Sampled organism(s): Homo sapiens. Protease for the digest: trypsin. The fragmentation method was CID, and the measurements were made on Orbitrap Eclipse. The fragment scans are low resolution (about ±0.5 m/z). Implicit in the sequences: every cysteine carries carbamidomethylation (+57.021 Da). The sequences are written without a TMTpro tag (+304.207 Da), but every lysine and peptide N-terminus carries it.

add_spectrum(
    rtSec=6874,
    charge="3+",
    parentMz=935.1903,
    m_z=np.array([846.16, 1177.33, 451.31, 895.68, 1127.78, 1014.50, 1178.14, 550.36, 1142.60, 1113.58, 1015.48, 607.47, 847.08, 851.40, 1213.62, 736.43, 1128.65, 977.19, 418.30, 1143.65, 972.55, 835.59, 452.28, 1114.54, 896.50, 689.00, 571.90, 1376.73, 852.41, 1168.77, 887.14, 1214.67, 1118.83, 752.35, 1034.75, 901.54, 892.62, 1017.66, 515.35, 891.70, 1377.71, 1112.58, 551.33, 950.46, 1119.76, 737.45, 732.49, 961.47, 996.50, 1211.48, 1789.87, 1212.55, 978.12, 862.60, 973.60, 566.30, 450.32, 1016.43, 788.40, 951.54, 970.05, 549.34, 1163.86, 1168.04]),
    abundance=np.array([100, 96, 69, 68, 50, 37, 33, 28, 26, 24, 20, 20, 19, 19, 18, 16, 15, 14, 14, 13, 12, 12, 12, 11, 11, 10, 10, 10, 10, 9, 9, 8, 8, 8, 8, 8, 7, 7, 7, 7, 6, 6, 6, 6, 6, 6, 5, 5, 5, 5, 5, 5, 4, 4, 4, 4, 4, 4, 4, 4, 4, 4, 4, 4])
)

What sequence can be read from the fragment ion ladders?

Since the precursor at m/z 935.1903 has charge 3+, its neutral mass is 2802.549 Da.

Reading the y ions from the C-terminus, with water plus a proton (19.018) as the start:
y1 451.31: +432.29 = K(+304.21)
y2 550.36: +99.05 = V
y3 736.43: +186.07 = W
y4 851.40: +114.97 = D
y5 1014.50: +163.10 = Y
y6 1113.58: +99.08 = V
The last y ion falls 1689.98 short of MH+, which corresponds to an open gap

b series, reading in from the N-terminus, initial value a proton (1.007):
b1 418.30: +417.29 = L/I with the terminal +304.21
b2 515.35: +97.05 = P
b ion 788.40: +273.05 = a mass that would fit C(+57.02) + L/I, or S + W
b ion 901.54: +113.14 = L/I
b ion 972.55: +71.01 = A
b ion 1142.60: +170.05 = a mass that would fit A + V, or G + L/I
b ion 1213.62: +71.02 = A
b ion 1376.73: +163.11 = Y
b ion 1789.87: +413.14 = an open gap

From b 1376.73, y 1113.58 and the neutral mass: 314.25 = a mass that would fit Q + W

Partial sequence: LP<gap 273.05>LA<gap 170.05>AY<gap 314.25>VYDWVK. Each L may be isoleucine.

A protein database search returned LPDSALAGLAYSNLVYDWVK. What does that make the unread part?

273.05 = DSA (calculated 273.096)
170.05 = GL (calculated 170.106)
314.25 = SNL (calculated 314.159)
Its calculated mass is 2802.545 Da, and the precursor gives 2802.549.

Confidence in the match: 0.99
Explained peaks: 418.30 b1, 451.31 y1, 452.28 y1 M+1, 515.35 b2, 550.36 y2, 551.33 y2 M+1, 571.90 b9 2+, 607.47 b10 2+, 689.00 b11 2+, 732.49 b12 2+, 736.43 y3, 737.45 y3 M+1, 788.40 b5, 846.16 b14 2+, 851.40 y4, 852.41 y4 M+1, 895.68 b15 2+, 901.54 b6, 972.55 b7, 973.60 b7 M+1, 977.19 b16 2+, 996.50 y5-H2O, 1014.50 y5, 1015.48 y5 M+1, 1034.75 b17 2+, 1113.58 y6, 1114.54 y6 M+1, 1118.83 b18-H2O 2+, 1127.78 b18 2+, 1142.60 b9, 1143.65 b9 M+1, 1168.04 b19-H2O 2+, 1177.33 b19 2+, 1213.62 b10, 1214.67 b10 M+1, 1376.73 b11, 1377.71 b11 M+1, 1789.87 b15